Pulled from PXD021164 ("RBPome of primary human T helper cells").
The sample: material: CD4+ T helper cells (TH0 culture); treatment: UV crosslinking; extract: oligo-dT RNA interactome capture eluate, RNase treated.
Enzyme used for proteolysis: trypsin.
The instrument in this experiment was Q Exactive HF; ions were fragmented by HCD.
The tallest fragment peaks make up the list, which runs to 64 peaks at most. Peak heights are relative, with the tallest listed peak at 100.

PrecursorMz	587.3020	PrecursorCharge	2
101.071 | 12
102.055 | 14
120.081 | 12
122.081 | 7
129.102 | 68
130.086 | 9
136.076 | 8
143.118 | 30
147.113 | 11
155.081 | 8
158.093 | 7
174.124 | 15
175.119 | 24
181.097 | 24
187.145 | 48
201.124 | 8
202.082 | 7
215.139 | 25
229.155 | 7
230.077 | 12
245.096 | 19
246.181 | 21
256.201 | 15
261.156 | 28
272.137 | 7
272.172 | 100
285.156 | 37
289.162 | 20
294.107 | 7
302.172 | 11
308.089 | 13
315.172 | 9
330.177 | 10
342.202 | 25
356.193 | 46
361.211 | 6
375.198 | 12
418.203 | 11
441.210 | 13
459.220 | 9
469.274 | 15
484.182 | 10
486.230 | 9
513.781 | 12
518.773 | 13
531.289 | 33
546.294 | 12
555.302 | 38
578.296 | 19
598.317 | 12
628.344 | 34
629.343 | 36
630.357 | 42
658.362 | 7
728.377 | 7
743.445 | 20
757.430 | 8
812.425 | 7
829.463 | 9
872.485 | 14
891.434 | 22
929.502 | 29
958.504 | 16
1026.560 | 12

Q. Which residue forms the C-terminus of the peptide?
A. Arginine [R].

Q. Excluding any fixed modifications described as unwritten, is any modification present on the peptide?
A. Yes, the peptide bears oxidation on M1.

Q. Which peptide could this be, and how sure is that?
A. {"M[+15.9949]PGELVLENR": "secure, 99%"}

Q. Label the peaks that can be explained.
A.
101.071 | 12 unknown
102.055 | 14 imm(E)
120.081 | 12 unknown
122.081 | 7 unknown
129.102 | 68 unknown
130.086 | 9 unknown
136.076 | 8 unknown
143.118 | 30 unknown
147.113 | 11 unknown
155.081 | 8 unknown
158.093 | 7 y(1)-NH3+
174.124 | 15 unknown
175.119 | 24 y(1)+
181.097 | 24 b(2)-CH4SO+
187.145 | 48 unknown
201.124 | 8 unknown
202.082 | 7 unknown
215.139 | 25 unknown
229.155 | 7 unknown
230.077 | 12 unknown
245.096 | 19 b(2)+
246.181 | 21 unknown
256.201 | 15 unknown
261.156 | 28 unknown
272.137 | 7 y(2)-NH3+
272.172 | 100 unknown
285.156 | 37 unknown
289.162 | 20 y(2)+
294.107 | 7 unknown
302.172 | 11 unknown
308.089 | 13 unknown
315.172 | 9 unknown
330.177 | 10 unknown
342.202 | 25 internal-ELV
356.193 | 46 unknown
361.211 | 6 unknown
375.198 | 12 unknown
418.203 | 11 y(3)+
441.210 | 13 unknown
459.220 | 9 unknown
469.274 | 15 unknown
484.182 | 10 unknown
486.230 | 9 unknown
513.781 | 12 y(9)++
518.773 | 13 unknown
531.289 | 33 y(4)+
546.294 | 12 unknown
555.302 | 38 p-CH4SO++
578.296 | 19 p-H2O++
598.317 | 12 unknown
628.344 | 34 unknown
629.343 | 36 unknown
630.357 | 42 y(5)+
658.362 | 7 unknown
728.377 | 7 unknown
743.445 | 20 y(6)+
757.430 | 8 unknown
812.425 | 7 unknown
829.463 | 9 unknown
872.485 | 14 y(7)+
891.434 | 22 unknown
929.502 | 29 y(8)+
958.504 | 16 unknown
1026.560 | 12 y(9)+

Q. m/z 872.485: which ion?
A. You are looking at y(7)+ at m/z 872.485, which corresponds to the last 7 residues (ELVLENR), charge 1+.